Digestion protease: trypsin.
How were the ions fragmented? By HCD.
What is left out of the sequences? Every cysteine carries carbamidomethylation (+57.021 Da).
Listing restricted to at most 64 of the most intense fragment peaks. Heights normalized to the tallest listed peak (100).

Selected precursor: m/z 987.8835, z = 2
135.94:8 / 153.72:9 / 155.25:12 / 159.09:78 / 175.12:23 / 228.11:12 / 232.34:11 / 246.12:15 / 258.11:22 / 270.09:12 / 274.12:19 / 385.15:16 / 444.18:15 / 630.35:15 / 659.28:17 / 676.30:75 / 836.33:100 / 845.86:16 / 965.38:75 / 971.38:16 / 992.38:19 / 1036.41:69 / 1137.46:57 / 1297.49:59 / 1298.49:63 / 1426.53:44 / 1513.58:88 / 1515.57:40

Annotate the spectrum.
Imm-W at 159.09, y1 at 175.12, int SW-CO at 246.12, b3-H2O at 258.11, int SW at 274.12, b4-H2O at 444.18, y7-NH3 at 659.28, y7 at 676.30, y8 at 836.33, y9 at 965.38, b9-H2O at 992.38, y10 at 1036.41, y11 at 1137.46, y12 at 1297.49, y12 iso1 at 1298.49, y13 at 1426.53, y14 at 1513.58

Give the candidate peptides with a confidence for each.
TSSWSECTAECGGGSQDR [0.99]

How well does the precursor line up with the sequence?
Theory gives m/z 987.8813; the error is then +2.3 ppm.